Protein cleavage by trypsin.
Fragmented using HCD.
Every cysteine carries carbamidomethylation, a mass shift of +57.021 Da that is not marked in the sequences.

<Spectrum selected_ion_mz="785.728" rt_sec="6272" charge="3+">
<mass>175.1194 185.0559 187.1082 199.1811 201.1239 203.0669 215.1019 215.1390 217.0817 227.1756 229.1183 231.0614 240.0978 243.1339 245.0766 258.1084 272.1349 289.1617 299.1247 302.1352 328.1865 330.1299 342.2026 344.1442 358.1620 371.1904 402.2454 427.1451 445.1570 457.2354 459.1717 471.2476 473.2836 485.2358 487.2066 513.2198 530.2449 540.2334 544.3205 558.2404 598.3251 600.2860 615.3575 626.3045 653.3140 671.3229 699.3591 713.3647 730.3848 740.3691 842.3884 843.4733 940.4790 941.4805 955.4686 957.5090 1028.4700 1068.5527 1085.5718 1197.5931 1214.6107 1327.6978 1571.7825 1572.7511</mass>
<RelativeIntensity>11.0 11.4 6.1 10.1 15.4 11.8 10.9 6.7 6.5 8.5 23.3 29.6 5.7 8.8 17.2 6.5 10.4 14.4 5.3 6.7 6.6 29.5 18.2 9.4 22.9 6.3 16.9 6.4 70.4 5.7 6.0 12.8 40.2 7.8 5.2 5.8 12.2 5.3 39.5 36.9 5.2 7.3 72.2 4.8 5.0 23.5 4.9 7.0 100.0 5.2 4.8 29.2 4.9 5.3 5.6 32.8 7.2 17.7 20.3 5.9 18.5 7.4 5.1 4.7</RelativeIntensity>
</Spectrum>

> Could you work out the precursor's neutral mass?
That works out to 2354.162 Da: (m/z − 1.00728) × 3.

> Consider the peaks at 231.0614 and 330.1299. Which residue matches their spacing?
Between the peaks lies a gap of 99.0685, matching valine (V), for which the residue mass is 99.0684.

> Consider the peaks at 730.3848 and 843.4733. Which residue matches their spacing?
The observed gap, 113.0885, agrees with the residue mass of leucine or isoleucine (L/I), 113.0841.

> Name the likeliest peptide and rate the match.
DDVDILLDELEQNLDAAALNR
Confidence: 0.99
Next best: n/a

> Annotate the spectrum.
y1 = 175.12, internal DV-CO = 187.11, internal IL-CO = 199.18, internal DI-CO = 201.12, a2 = 203.07, internal DV = 215.10, internal EL-CO = 215.14, internal DE-CO = 217.08, internal IL = 227.18, internal DI = 229.12, b2 = 231.06, internal EQ-H2O = 240.10, internal EL = 243.13, internal DE = 245.08, internal EQ = 258.11, y2-NH3 = 272.13, y2 = 289.16, a3 = 302.14, internal VDI = 328.19, b3 = 330.13, internal DIL = 342.20, internal LDE = 358.16, internal LEQ = 371.19, y3 = 402.25, b4-H2O = 427.15, b4 = 445.16, internal LLDE = 471.25, y4 = 473.28, internal LEQN = 485.24, internal DELE = 487.21, a5 = 530.24, b5-H2O = 540.23, y5 = 544.32, b5 = 558.24, y6-NH3 = 598.33, y6 = 615.36, b6-H2O = 653.31, b6 = 671.32, y7-NH3 = 713.36, y7 = 730.38, y8 = 843.47, y9-NH3 = 940.48, y9-NH3+i = 941.48, y9 = 957.51, b9 = 1028.47, y10-NH3 = 1068.55, y10 = 1085.57, y11-NH3 = 1197.59, y11 = 1214.61, y12 = 1327.70

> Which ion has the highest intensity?
The annotation at m/z 730.3848 is y7, which stands for the last 7 residues (DAAALNR), charge 1+.

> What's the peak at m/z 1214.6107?
The peak at m/z 1214.6107 is assigned to y11, which represents the last 11 residues (EQNLDAAALNR), charge 1+.